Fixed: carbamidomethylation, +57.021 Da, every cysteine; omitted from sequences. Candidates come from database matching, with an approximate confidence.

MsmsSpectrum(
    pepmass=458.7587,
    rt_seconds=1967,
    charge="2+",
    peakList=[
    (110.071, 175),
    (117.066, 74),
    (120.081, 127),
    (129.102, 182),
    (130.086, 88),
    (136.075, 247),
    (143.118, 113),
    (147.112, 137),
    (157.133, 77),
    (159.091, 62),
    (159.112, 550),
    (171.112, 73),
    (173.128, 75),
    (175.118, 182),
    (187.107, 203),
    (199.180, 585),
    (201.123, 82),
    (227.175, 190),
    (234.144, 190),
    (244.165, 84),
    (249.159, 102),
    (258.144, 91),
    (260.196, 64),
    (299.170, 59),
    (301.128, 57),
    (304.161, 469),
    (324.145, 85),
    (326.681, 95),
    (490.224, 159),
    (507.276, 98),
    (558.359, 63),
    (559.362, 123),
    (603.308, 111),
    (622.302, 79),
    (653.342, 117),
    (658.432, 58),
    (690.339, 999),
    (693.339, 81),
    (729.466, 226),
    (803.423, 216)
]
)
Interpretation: ILSIADER
How sure: confident
Modifications: none
Calculated mass: 915.5025 Da
Error: +0.3 ppm
Explained intensity: 45%
Bonds covered: 6 of 7
Precursor neutral mass: 915.503 Da
Order not fixed by the main ion series: A5-D6
Marked peaks: [(175.118, "y1+"), (304.161, "y2+"), (490.224, "y4+"), (603.308, "y5+"), (690.339, "y6+"), (803.423, "y7+"), (227.175, "b2+"), (199.180, "a2+"), (173.128, "internal LS-CO"), (201.123, "internal LS")]

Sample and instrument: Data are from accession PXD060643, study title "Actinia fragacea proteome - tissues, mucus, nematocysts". The sample under study is from Actinia fragacea. Conditions of this sample: material: nematocysts; extract: SDT buffer protein extract, trypsin digest. The digestion used trypsin. Data acquired on Q Exactive HF.